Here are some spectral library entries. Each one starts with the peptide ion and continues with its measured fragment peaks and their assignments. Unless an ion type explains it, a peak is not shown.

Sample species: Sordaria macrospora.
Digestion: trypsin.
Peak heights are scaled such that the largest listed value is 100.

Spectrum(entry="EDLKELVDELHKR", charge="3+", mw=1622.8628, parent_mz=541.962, msms=[(175.119,48.8,"y1"),(215.139,32.9,"internal EL-CO"),(220.639,25.0,"y3 2+"),(225.123,9.5,"internal EL-H2O"),(227.066,19.6,"b2-H2O"),(235.119,37.3,"b4-NH3 2+"),(242.185,11.0,"internal LK"),(243.133,13.4,"internal EL"),(245.077,33.0,"b2"),(303.213,37.8,"y2"),(332.697,22.0,"y5-H2O 2+"),(371.230,9.8,"internal LKE"),(399.218,18.0,"y6 2+"),(440.273,73.2,"y3"),(448.747,11.0,"y7 2+"),(505.293,21.2,"y8 2+"),(553.357,56.7,"y4"),(560.809,23.4,"y9-H2O 2+"),(569.814,31.2,"y9 2+"),(615.298,10.5,"b5"),(682.399,61.2,"y5"),(690.409,13.4,"y11 2+"),(710.371,24.0,"b6-H2O"),(728.381,17.7,"b6"),(797.426,100.0,"y6"),(896.492,31.9,"y7"),(924.461,17.1,"b8-H2O"),(1009.578,14.0,"y8"),(1138.621,13.5,"y9"),(1266.715,41.1,"y10")])
Match confidence: very strong, 99%

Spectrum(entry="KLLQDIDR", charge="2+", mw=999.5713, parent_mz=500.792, msms=[(84.045,3.9,"immonium Q-NH3"),(84.081,90.0,"immonium K-NH3"),(86.097,22.6,"immonium L/I"),(101.071,2.4,"immonium Q"),(101.107,10.5,"a1"),(112.087,1.5,"immonium R-NH3"),(158.092,1.1,"y1-NH3"),(175.119,30.7,"y1"),(199.180,4.0,"internal LL-CO"),(214.191,2.5,"a2"),(224.175,8.7,"b2-H2O"),(225.159,7.3,"b2-NH3"),(227.174,1.3,"internal LL"),(242.150,2.9,"internal LQ"),(242.186,11.0,"b2"),(273.117,1.2,"y2-NH3"),(290.145,3.1,"y2"),(327.275,1.5,"a3"),(337.260,7.4,"b3-H2O"),(338.243,2.9,"b3-NH3"),(355.271,5.6,"b3"),(357.175,4.5,"internal LQD"),(403.229,21.7,"y3"),(470.260,1.9,"internal LLQD"),(492.280,6.1,"parent-NH3 2+"),(518.256,20.4,"y4"),(598.351,2.8,"b5"),(628.302,3.7,"y5-H2O"),(629.289,9.5,"y5-NH3"),(646.314,31.2,"y5"),(759.398,100.0,"y6"),(826.463,3.2,"b7"),(872.484,55.0,"y7")])
Match confidence: very strong, 99%